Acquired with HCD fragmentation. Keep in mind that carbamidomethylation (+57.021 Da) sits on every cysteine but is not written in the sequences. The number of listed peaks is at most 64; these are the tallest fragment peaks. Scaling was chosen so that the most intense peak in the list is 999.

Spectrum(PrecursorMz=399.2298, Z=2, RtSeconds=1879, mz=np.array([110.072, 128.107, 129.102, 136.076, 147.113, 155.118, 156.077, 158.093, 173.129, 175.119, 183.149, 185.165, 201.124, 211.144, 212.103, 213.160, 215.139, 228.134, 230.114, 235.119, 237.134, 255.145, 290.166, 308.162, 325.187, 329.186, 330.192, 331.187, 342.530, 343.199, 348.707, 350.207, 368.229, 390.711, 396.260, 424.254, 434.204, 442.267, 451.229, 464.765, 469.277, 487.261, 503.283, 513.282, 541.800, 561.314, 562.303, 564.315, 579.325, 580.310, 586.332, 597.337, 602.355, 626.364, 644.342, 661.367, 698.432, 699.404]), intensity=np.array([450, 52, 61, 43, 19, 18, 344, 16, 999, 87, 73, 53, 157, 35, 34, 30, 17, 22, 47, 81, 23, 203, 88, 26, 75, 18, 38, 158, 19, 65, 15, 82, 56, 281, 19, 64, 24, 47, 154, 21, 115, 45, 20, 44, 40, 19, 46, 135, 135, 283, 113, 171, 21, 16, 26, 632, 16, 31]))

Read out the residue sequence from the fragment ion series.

The precursor at m/z 399.2298 with charge 2+ has a neutral mass of 796.445 Da.

For the y series, read from the C-terminus and start from water plus a proton (19.018):
y1 156.077: +137.059 = H
y2 255.145: +99.068 = V
y3 368.229: +113.084 = L/I
y4 469.277: +101.048 = T
y5 597.337: +128.060 = Q
Delta (MH+ - last y): 200.12 = tentatively L/I + S, or T + V, order unknown

For the b series, read from the N-terminus and start from a proton (1.007):
b2 201.124: +200.117 = tentatively L/I + S, or T + V, order unknown
b3 329.186: +128.062 = Q

Sequence with mass gaps: [200.117 Da]QTLVH. L stands for leucine or isoleucine, which have the same mass.

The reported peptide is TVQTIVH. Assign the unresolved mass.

200.117 = TV (calculated 200.116)
Total: 796.444 Da calculated, 796.445 Da from the precursor.

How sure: 0.99
Annotated peaks:
ion	m/z
a2	173.13
immonium H	110.07
y1	156.08
y5-NH3	580.31
y2	255.15
y5	597.34
b2	201.12
y5-H2O	579.33
y4	469.28
y5-H2O++	290.17
internal-QTI-H2O	325.19
internal-QTI	343.20
y3	368.23
internal-IV-CO	185.17
internal-VQTI	442.27
internal-QT	230.11
internal-QT-H2O	212.10
internal-IV	213.16
y2-H2O	237.13
internal-VQ	228.13
b3	329.19
internal-TI	215.14
y6++	348.71